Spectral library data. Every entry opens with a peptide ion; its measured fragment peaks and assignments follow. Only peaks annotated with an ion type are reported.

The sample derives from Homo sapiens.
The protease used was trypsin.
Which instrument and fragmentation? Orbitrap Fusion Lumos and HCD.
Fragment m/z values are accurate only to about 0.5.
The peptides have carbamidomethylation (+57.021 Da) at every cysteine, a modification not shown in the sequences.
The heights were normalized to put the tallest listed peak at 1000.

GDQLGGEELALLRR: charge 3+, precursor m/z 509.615
853.4/69 <y7-NH3>
724.5/73 <y6-NH3>
669.4/144 <y12-NH3^2 or y12-H2O^2>
613.8/318 <y11^2>
611.4/101 <y5-NH3>
557.3/1000 <y4>
540.4/54 <y4-NH3>
528.8/129 <y9^2>
435.7/112 <y7^2>
371.3/138 <y6^2>
301.0/171 <b3>
175.0/232 <y1>
173.1/258 <b2>
155.0/52 <b2-H2O>
145.0/136 <a2>
Confidence: secure, 99%

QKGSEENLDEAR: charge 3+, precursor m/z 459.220
624.3/79 <y11^2>
603.3/82 <y5>
490.2/232 <y4>
384.2/72 <b4-NH3>
375.1/242 <y3>
357.1/134 <y3-H2O>
297.1/76 <b3-NH3>
246.1/227 <y2>
240.1/95 <b2-NH3>
175.0/331 <y1>
158.1/87 <y1-NH3 or b3^2>
129.1/1000 <b2^2>
Confidence: secure, 99%